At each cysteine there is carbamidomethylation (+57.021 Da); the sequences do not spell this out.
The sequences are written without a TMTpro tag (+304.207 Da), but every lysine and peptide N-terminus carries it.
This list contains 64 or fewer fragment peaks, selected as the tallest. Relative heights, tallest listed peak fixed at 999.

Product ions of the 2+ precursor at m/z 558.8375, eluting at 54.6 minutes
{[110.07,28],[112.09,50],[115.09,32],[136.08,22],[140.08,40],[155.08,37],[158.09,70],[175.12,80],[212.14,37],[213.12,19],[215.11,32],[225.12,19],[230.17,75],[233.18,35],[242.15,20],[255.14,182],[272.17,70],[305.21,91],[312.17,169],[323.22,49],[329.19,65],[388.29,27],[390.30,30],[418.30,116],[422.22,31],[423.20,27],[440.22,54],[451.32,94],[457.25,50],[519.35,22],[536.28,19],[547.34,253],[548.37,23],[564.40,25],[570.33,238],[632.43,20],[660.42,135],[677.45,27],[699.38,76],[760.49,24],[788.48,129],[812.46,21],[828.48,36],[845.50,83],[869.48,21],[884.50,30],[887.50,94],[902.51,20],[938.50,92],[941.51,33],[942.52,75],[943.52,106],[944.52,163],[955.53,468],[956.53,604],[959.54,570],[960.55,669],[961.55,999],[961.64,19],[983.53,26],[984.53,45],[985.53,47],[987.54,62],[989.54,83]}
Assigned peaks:
  175.12 y1
  272.17 y2
  329.19 y3
  457.25 y4
  570.33 y5
  699.38 y6
  418.30 b1
  547.34 b2
  660.42 b3
  788.48 b4
  845.50 b5
  158.09 y1-NH3
  255.14 y2-NH3
  312.17 y3-NH3
  440.22 y4-NH3
  828.48 b5-NH3
  390.30 a1
  519.35 a2
  632.43 a3
  760.49 a4
  112.09 Imm-R-NH3
  305.21 cleaved tag
Rank 1: LELQGPR 98%
Molecular formula: C43[13C]7H86N12[15N]2O14
Calculated monoisotopic mass: 1115.6623 Da
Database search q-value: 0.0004
Precursor neutral mass: 1115.660 Da

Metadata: The sample was taken from Homo sapiens. Digestion: trypsin. Instrument and fragmentation method: Orbitrap Exploris 480, HCD.